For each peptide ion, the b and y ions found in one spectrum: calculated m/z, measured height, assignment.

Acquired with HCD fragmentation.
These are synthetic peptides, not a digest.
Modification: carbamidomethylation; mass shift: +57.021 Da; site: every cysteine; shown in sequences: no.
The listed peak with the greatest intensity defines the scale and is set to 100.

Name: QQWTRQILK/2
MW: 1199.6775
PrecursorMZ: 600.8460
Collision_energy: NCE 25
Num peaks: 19
147.113 93 y1
257.124 47 b2
260.197 83 y2
373.281 10 y3
414.709 35 b6++
443.204 9 b3
471.251 86 b7++
472.787 11 y7++
501.340 6 y4
527.793 66 b8++
536.817 25 y8++
544.251 3 b4
657.441 15 y5
700.353 13 b5
758.488 26 y6
828.411 18 b6
941.495 83 b7
944.568 91 y7
1054.579 100 b8

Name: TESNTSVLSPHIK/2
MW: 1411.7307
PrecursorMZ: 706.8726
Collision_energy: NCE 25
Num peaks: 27
147.113 15 y1
231.098 66 b2
260.197 11 y2
318.130 15 b3
397.256 9 y3
432.173 12 b4
491.290 4 y9++
494.309 71 y4
533.220 24 b5
548.311 9 y10++
577.278 2 b11++
581.341 87 y5
591.828 87 y11++
620.252 8 b6
633.820 2 b12++
656.349 9 y12++
694.425 100 y6
719.321 10 b7
793.493 43 y7
832.405 9 b8
880.525 79 y8
919.437 8 b9
981.573 35 y9
1095.616 20 y10
1153.548 7 b11
1182.648 58 y11
1266.632 12 b12

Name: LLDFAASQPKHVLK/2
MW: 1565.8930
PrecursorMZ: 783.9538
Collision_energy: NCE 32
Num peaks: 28
147.113 27 y1
227.175 39 b2
260.197 28 y2
342.202 89 b3
359.265 14 y3
489.271 11 b4
496.324 31 y4
504.303 10 y9++
539.822 13 y10++
560.308 23 b5
604.825 9 b11++
613.356 21 y11++
624.419 4 y5
631.345 20 b6
654.359 6 b12++
670.870 36 y12++
710.901 4 b13++
718.377 8 b7
721.472 100 y6
727.412 13 y13++
846.436 6 b8
849.531 4 y7
936.562 65 y8
1007.600 80 y9
1078.637 56 y10
1225.705 21 y11
1307.711 15 b12
1340.732 46 y12

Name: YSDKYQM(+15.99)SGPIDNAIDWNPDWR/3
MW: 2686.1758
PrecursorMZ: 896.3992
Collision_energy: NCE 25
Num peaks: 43
175.119 7 y1
251.103 4 b2
287.143 2 y4++
361.198 35 y2
366.130 3 b3
437.204 3 y6++
476.225 4 y3
494.225 7 b4
538.721 2 b9++
551.259 5 y8++
573.278 54 y4
587.248 5 b10++
643.790 6 b11++
657.288 7 b5
687.321 35 y5
701.303 13 b12++
758.325 12 b13++
785.346 23 b6
793.843 68 b14++
806.381 6 y13++
834.892 5 y14++
850.385 11 b15++
873.400 40 y6
878.408 4 y15++
907.899 15 b16++
932.382 10 b7
951.926 2 y16++
988.427 100 y7
1000.938 5 b17++
1015.955 2 y17++
1019.414 7 b8
1057.960 6 b18++
1076.435 13 b9
1101.511 54 y8
1161.534 1 y19++
1164.000 2 b20++
1172.548 12 y9
1219.047 2 y20++
1262.563 1 y21++
1286.591 17 y10
1401.618 16 y11
1515.642 2 b13
1586.679 4 b14

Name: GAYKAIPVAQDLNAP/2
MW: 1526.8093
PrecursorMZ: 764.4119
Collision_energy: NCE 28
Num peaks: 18
116.071 37 y1
187.108 23 y2
420.224 5 b4
436.255 6 b9++
491.261 26 b5
557.798 12 b11++
604.345 100 b6
671.362 6 b13++
701.398 4 b7
706.880 99 b14++
800.466 26 b8
871.504 18 b9
924.479 23 y9
999.562 14 b10
1114.589 14 b11
1227.673 8 b12
1341.716 13 b13
1412.753 12 b14

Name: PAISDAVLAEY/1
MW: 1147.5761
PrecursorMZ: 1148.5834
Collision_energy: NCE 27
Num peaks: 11
169.097 11 b2
282.181 28 b3
369.213 15 b4
484.240 29 b5
495.245 2 y4
555.277 60 b6
654.346 100 b7
767.430 57 b8
838.467 38 b9
867.409 3 y8
967.509 36 b10

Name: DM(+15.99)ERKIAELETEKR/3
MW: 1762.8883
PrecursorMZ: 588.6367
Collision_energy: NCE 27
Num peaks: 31
175.119 60 y1
263.070 13 b2
267.156 11 y4++
303.214 100 y2
331.677 8 y5++
338.658 5 b5++
388.219 38 y6++
392.112 5 b3
395.200 26 b6++
430.718 29 b7++
432.257 13 y3
452.740 12 y7++
488.259 29 y8++
495.240 54 b8++
533.304 85 y4
544.801 9 y9++
551.782 55 b9++
616.303 35 b10++
662.347 98 y5
666.827 7 b11++
676.308 20 b5
686.899 10 y11++
731.348 47 b12++
751.420 10 y12++
775.431 49 y6
789.392 13 b6
795.396 17 b13++
860.429 5 b7
904.473 26 y7
975.511 23 y8
989.472 15 b8

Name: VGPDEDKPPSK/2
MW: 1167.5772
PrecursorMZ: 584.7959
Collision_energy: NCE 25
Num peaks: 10
369.177 3 b4
428.250 15 y4
506.751 100 y9++
535.262 68 y10++
556.345 12 y5
613.246 9 b6
671.372 6 y6
741.341 6 b7
800.415 6 y7
915.442 3 y8

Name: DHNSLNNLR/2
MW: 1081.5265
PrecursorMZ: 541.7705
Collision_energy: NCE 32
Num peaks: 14
175.119 9 y1
253.093 100 b2
288.203 3 y2
367.136 15 b3
402.246 4 y3
454.168 6 b4
484.257 28 y8++
516.289 13 y4
567.252 2 b5
629.373 14 y5
681.295 1 b6
716.405 40 y6
795.338 1 b7
830.448 88 y7